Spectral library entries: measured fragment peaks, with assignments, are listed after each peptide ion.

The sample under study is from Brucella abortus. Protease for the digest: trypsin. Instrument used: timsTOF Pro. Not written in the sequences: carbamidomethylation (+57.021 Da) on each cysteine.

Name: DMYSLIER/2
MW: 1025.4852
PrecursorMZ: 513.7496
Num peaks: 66
219.08 5 a2
228.06 2
304.16 8 y2
344.18 2
356.22 1
367.20 3
379.25 4
390.72 2 y6²⁺
393.69 4
404.18 3
411.16 3
411.24 2
417.24 15 y3
418.93 1
424.15 3
431.15 3
434.14 1
440.70 3
442.17 1
444.25 2
445.80 2
449.28 2
452.20 3
453.16 3
455.76 3
465.25 1
466.88 4
469.27 3
471.23 3
479.15 5 b4-H2O
486.23 3
495.25 6
497.17 1 b4
498.70 3
501.24 4
504.26 2
528.28 2
530.33 28 y4
533.23 3
537.29 2
558.22 3
572.34 2
578.30 4
592.25 1 b5-H2O
593.60 1
599.35 3 y5-H2O
605.25 1
614.35 3
616.81 1
617.36 100 y5
631.36 2
641.35 2
648.27 2
660.37 2
664.86 4
672.41 2
697.39 3
741.32 2
762.43 2
764.38 2
780.43 78 y6
784.36 2
786.37 3
814.46 3
930.53 2
1007.48 10
How sure: confident

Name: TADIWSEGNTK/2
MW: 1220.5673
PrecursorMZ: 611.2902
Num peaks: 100
248.16 2 y2
257.09 4
272.20 2
287.13 3
288.12 35 b3
301.16 3
339.13 3
344.46 2
349.16 2
352.16 2
355.20 3
356.13 3
362.20 4 y3
373.21 5 a4
383.19 3 b4-H2O
401.08 2
401.20 11 b4
403.17 5
403.18 4
410.25 3
415.20 5 int DIW
419.22 14 y4
439.21 3
439.44 3
440.17 2
456.18 2
462.92 2
464.47 3
465.98 3
470.17 2
475.26 2
484.76 4
488.24 2
508.23 3
508.25 2
512.25 3
515.22 2
516.24 3 y9-H2O²⁺
522.71 3
529.20 2
538.60 4
541.28 2
544.26 2
548.25 1
548.27 17 y5
554.23 2
559.29 1 a5
562.15 3
567.24 3
569.27 5 b5-H2O
571.70 3
581.28 2
586.25 1
587.28 10 b5
588.27 2
593.72 3
594.26 2
595.23 3
613.26 3
613.76 4
618.28 2 y6-NH3
627.39 2
635.30 37 y6
640.25 2
640.29 2
642.04 2
648.34 4
674.32 2 b6
675.46 2
679.24 2
700.31 2
761.36 1
785.32 2
785.36 2 b7-H2O
795.32 1
796.35 5
798.02 2
803.35 3 b7
805.36 5
814.37 2
821.38 100 y7
821.42 3
832.38 3 a8
860.37 2 b8
934.45 2
934.47 10 y8
964.45 1
978.44 6
1001.46 1
1008.44 2
1016.46 2
1049.49 14 y9
1050.49 26
1052.34 1
1067.32 3
1071.75 2
1075.46 2 b10
1115.51 2
1121.52 2
1221.60 9
How sure: confident

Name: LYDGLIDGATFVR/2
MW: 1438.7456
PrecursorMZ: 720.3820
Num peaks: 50
239.10 14
249.16 11 a2
274.19 14 y2
279.09 25
286.14 13 int DGL
422.21 13
449.21 18 b4
460.24 18
460.26 4
476.21 17
484.31 7
490.29 12
500.26 8
514.26 14
522.23 17
523.32 18
532.29 12
534.29 58 a5
555.30 9
562.28 27 b5
574.35 10
606.30 16
609.31 8
614.83 18
624.84 16
646.30 8
650.36 22 y6
651.35 15
654.82 17 y12-H2O²⁺
658.82 11
664.34 10
688.91 20
751.47 14
765.39 100 y7
776.11 5
839.47 9
860.45 11 y8-H2O
878.47 70 y8
879.51 10
887.07 4
926.50 5
942.52 9
965.49 14
991.57 9 y9
1048.55 8
1050.58 10
1118.66 9
1150.34 9
1163.62 13 y11
1269.59 12
How sure: confident

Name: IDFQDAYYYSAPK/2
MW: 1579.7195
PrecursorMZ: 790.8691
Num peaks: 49
201.13 33 a2
226.08 36
229.12 58 b2
244.17 20 y2
245.26 20
348.18 28
350.14 41 int DAY
364.13 58
391.16 28 int DFQ
402.20 31
403.23 24
419.24 15
464.48 11
506.19 35 int DFQD
539.23 20
549.23 20
565.30 71 y5
582.65 59
583.29 25
594.77 38 y10-NH3²⁺
595.27 31
596.23 29
608.36 31
625.27 39
626.26 47
676.83 27 y11²⁺
728.37 26 y6
729.34 25
740.30 20
773.86 46
782.35 30 p-NH3²⁺
816.31 13
817.36 20
829.98 37
830.97 42
886.32 21
891.43 29 y7
891.45 18
892.44 58
903.35 20
945.41 23
962.47 100 y8
964.47 24
981.48 24
984.40 8
1077.49 69 y9
1079.46 33
1207.58 25
1468.68 28
How sure: confident

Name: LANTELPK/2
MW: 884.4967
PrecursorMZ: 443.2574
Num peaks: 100
216.10 26
243.15 7
244.09 12
244.17 24 y2
245.17 13
257.16 8
262.16 9
276.17 7
285.11 7
294.13 9
301.12 7
306.23 6
317.14 13
326.17 7
327.13 28
327.20 11
331.20 7
339.22 9
342.61 17
343.18 15
343.19 10
345.16 15
346.14 7
348.63 9
352.23 14
357.25 27 y3
357.65 16
358.14 20
367.88 8
368.15 13
379.07 11
386.15 10
388.85 14
390.17 8
396.18 9
398.17 10
399.15 9
400.20 7
405.21 7
410.15 10
416.18 23 int ANTE
416.26 8
421.12 20
423.83 18
427.26 10
428.22 22
430.19 8
441.20 9
445.25 10
448.22 13
468.26 11
475.28 9
495.23 7
503.29 7
510.24 37
511.25 26 b5-H2O
511.27 8
525.19 7
528.21 8
529.27 13 b5
533.28 8
536.28 10
556.28 8
569.33 8 y5-H2O
572.34 12
573.34 28
575.22 9
587.34 38 y5
589.35 12
590.33 12
598.33 7
598.36 9
599.27 10
601.38 7
639.24 8
639.36 14
644.38 12
646.32 12
658.34 10
661.33 10
673.39 34
683.36 13 y6-H2O
684.35 17 y6-NH3
684.37 16
697.27 9
701.38 100 y6
704.36 15
714.28 20
715.29 15
719.42 9
753.33 7
754.40 16 y7-H2O
759.37 10
763.41 21
772.42 82 y7
772.46 18
773.45 18
775.39 47
775.42 11
782.41 8
How sure: confident